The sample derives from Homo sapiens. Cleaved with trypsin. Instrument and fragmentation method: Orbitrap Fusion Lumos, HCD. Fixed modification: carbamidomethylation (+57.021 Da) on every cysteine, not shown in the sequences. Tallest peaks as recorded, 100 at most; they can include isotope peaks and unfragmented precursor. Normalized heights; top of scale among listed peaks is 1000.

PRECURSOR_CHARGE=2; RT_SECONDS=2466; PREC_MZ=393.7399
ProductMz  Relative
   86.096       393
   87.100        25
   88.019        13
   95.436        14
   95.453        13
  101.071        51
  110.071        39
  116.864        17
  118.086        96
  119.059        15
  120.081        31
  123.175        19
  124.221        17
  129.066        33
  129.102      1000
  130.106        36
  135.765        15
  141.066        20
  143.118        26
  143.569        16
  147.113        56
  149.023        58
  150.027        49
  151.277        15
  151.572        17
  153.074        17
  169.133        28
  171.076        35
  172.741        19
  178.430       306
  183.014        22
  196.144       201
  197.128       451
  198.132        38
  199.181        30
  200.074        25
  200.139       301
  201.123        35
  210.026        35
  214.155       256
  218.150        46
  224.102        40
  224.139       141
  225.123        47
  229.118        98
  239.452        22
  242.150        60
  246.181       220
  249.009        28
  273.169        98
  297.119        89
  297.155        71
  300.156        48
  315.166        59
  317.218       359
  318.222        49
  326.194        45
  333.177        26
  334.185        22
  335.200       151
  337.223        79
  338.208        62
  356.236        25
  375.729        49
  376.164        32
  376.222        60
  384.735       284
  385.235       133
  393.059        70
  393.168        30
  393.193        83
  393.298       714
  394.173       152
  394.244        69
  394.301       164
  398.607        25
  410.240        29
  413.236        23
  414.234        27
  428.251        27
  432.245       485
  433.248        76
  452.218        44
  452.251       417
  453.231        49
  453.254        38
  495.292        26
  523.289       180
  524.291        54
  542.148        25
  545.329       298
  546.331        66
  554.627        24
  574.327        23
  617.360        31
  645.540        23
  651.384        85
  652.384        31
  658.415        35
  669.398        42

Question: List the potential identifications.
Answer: QLLDAKV 99%

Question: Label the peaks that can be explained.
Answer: 86.10 [immonium L/I]; 87.10 [immonium L/I M+1]; 101.07 [a1]; 118.09 [y1]; 200.14 [internal AK]; 201.12 [internal LD-28]; 214.16 [a2]; 224.14 [b2-18]; 225.12 [b2-17]; 229.12 [internal LD]; 242.15 [b2]; 246.18 [y2]; 273.17 [y5^2]; 300.16 [internal LDA]; 315.17 [internal DAK]; 317.22 [y3]; 318.22 [y3 M+1]; 326.19 [b6-18^2]; 335.20 [b6^2]; 337.22 [b3-18]; 338.21 [b3-17]; 384.74 [precursor-18^2]; 385.24 [precursor-18^2 M+1]; 413.24 [internal LLDA]; 414.23 [y4-18]; 428.25 [internal LDAK]; 432.25 [y4]; 433.25 [y4 M+1]; 452.25 [b4-18]; 453.23 [b4-17]; 453.25 [b4-18 M+1]; 523.29 [b5-18]; 524.29 [b5-18 M+1]; 545.33 [y5]; 546.33 [y5 M+1]; 651.38 [b6-18]; 652.38 [b6-18 M+1]; 658.42 [y6]; 669.40 [b6]

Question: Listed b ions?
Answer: b2 and b6.

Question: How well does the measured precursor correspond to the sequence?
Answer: The m/z calculates to 393.7396, so the error is +0.7 ppm.